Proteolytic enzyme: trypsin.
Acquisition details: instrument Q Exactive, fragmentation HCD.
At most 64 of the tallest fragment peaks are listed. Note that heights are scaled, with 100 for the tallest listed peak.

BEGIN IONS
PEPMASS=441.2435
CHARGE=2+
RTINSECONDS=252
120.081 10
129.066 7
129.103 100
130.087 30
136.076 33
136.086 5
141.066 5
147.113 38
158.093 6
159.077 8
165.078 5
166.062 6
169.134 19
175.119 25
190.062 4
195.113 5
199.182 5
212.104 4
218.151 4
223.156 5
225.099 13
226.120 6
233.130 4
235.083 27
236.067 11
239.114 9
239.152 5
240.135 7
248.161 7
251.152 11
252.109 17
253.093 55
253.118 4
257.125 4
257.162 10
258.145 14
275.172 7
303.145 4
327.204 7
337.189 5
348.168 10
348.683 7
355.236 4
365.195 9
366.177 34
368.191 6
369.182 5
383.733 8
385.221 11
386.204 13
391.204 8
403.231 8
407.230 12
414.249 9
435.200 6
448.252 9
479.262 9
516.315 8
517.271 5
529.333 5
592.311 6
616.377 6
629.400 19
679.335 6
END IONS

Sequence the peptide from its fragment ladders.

Precursor m/z 441.2435, charge 2+, neutral mass 880.472 Da.

y series from the C-terminal end, starting value H2O + H+ (19.018):
y1 147.113: +128.095 = K
y2 275.172: +128.059 = Q
y3 403.231: +128.059 = Q
y4 516.315: +113.084 = L/I
y5 629.400: +113.085 = L/I
Interval from the last y ion to the full peptide (MH+): 252.08 = a gap that could be D + H

b ladder, starting at 1.007 for a proton, read from the N-terminus:
b2 253.093: +252.086 = a gap that could be D + H
b3 366.177: +113.084 = L/I
b4 479.262: +113.085 = L/I
From the final b ion to the whole peptide (MH+ minus water): 384.21 = an open gap

Putting the steps together: (252.086 Da)LLQQK. This is not a full sequence. Any L could be I.

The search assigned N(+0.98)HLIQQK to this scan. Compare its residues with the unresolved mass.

252.086 = N(+0.98)H (calculated 252.086)
The whole peptide comes to 880.477 Da, against 880.472 measured.

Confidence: 0.99
Peak labels: 129.103 = y1-H2O; 253.093 = b2; 147.113 = y1; 366.177 = b3; 130.087 = y1-NH3; 235.083 = b2-H2O; 629.400 = y5; 258.145 = y2-NH3; 386.204 = y3-NH3; 225.099 = a2; 251.152 = int(HL); 385.221 = y3-H2O; 236.067 = b2-NH3; 257.162 = y2-H2O; 348.168 = b3-H2O; 479.262 = b4; 516.315 = y4; 403.231 = y3; 383.733 = y6^2; 275.172 = y2; 240.135 = b4^2; 368.191 = b6^2; 223.156 = int(HL-CO); 355.236 = int(LIQ); 257.125 = int(QQ)